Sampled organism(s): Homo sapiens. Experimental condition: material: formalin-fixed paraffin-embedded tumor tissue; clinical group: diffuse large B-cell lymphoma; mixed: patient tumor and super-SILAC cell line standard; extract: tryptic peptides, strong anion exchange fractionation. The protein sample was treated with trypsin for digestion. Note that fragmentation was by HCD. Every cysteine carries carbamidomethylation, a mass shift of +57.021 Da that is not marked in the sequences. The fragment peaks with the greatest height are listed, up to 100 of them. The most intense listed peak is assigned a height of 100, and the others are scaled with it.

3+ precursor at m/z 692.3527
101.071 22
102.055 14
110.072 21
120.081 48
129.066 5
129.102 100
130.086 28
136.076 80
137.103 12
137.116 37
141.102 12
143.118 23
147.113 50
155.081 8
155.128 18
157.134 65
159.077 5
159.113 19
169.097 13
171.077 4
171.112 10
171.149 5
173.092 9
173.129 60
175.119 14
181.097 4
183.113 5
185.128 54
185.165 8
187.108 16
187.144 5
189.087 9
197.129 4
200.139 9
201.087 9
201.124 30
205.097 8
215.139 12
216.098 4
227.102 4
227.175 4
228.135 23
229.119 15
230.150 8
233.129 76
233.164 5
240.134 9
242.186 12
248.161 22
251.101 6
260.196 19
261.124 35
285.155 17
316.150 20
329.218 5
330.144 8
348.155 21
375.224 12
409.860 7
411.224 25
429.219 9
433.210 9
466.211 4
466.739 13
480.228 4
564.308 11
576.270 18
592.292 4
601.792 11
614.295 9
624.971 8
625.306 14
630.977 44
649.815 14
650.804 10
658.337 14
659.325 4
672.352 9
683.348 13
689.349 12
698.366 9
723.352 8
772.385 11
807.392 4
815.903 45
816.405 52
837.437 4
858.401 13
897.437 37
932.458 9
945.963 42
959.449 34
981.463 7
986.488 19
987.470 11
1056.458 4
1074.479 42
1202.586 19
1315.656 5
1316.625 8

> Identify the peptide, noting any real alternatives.
IAPYSVEIKN[+0.9840]TCTSVYTK
Probability: 99%

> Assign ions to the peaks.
{"102.06": "imm(E)", "129.10": "y1-H2O", "130.09": "y1-NH3", "136.08": "imm(Y)", "147.11": "y1", "157.13": "a2", "185.13": "b2", "230.15": "y2-H2O", "248.16": "y2", "316.15": "internal SVE", "330.14": "internal PYS-H2O", "348.16": "internal PYS", "411.22": "y3", "480.23": "y8^2+", "576.27": "internal PYSVE", "601.79": "y10^2+", "630.98": "y16^3+", "649.82": "y11-NH3^2+", "658.34": "y11^2+", "689.35": "b12^2+", "698.37": "y6", "772.39": "y13^2+", "807.39": "y14-NH3^2+", "815.90": "y14^2+", "816.41": "y14^2+ isotope", "858.40": "y7", "897.44": "y15^2+", "945.96": "y16^2+", "959.45": "y8", "1056.46": "y9-H2O", "1074.48": "y9", "1202.59": "y10", "1315.66": "y11"}